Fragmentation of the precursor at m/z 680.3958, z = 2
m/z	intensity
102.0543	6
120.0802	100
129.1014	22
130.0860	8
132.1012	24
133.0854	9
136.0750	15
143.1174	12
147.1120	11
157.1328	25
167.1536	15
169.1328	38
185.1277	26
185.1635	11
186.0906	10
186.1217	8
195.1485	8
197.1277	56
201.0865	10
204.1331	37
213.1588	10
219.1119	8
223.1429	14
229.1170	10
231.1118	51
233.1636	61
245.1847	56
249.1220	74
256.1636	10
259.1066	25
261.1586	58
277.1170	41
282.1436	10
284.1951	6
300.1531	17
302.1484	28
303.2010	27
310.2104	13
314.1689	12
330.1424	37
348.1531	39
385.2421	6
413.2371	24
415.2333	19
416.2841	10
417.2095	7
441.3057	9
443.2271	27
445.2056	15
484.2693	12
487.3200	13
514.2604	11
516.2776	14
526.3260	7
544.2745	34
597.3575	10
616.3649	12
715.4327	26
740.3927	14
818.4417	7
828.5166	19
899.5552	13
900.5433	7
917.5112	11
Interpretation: EFALAIVEALVGK, almost certain
PTMs: none
Calculated monoisotopic mass: 1358.7810 Da
Mass error: -2.9 ppm
Matched intensity: 46%
Cleavages seen: 11 of 12
Observed mass: 1358.777 Da
Fragment ions:
  120.0802 immonium F
  249.1220 a(2)
  277.1170 b(2)
  348.1531 b(3)
  204.1331 y(2)
  330.1424 b(3)-H2O
  443.2271 b(4)-H2O
  303.2010 y(3)
  715.4327 y(7)
  259.1066 b(2)-H2O
  413.2371 AIVE internal
  129.1014 y(1)-H2O
  828.5166 y(8)
  300.1531 VEA internal
  487.3200 y(5)
  899.5552 y(9)
  616.3649 y(6)
  314.1689 EAL internal
  147.1120 y(1)
  514.2604 b(5)-H2O
  416.2841 y(4)
  256.1636 ALA internal
  282.1436 VEA-H2O internal
  130.0860 y(1)-NH3
  186.1217 y(2)-H2O
  102.0543 a(1)
  284.1951 AIV internal

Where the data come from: Runs compare knockout and wild-type samples across two acquisition batches. The later batch pairs liver and lung samples from individual knockout and wild-type animals; the earlier batch splits samples into H and L groups. Cleaved with trypsin. The fragmentation method was HCD.